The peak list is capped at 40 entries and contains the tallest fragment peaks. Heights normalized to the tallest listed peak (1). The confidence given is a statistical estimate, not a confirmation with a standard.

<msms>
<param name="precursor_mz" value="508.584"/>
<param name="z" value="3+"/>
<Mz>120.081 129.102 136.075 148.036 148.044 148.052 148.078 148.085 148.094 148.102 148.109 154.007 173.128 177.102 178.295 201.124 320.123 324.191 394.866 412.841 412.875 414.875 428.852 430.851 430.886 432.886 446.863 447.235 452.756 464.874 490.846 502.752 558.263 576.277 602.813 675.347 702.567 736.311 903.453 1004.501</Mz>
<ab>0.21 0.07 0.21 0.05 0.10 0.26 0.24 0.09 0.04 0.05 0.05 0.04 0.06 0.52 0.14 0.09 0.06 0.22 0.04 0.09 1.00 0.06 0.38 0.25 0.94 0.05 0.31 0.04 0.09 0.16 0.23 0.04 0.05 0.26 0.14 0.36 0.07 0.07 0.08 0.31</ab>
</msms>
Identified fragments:
- 447.235: y3
- 576.277: y4
- 675.347: y5
- 903.453: y7
- 1004.501: y8
- 502.752: y8^2
- 602.813: y10^2
- 320.123: b2
- 736.311: b6
- 129.102: y1-18
- 558.263: y4-18
- 177.102: a1
- 120.081: immonium F
- 136.075: immonium Y
Proposed peptide: (cam)-FDSLTDLVEHYK [0.60]; alternatively FD(cam)SLTDLVEHYK [0.15]

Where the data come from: organism=Homo sapiens. The sample: strain: Jurkat T cells with Raji B cells; material: cell lysate; extract: Strep-Tactin affinity purification of PD-1 complexes. enzyme=trypsin. MS/MS acquired on Orbitrap Fusion Lumos. Fragment m/z values are singly charged equivalents where a charge could be assigned, and as recorded otherwise.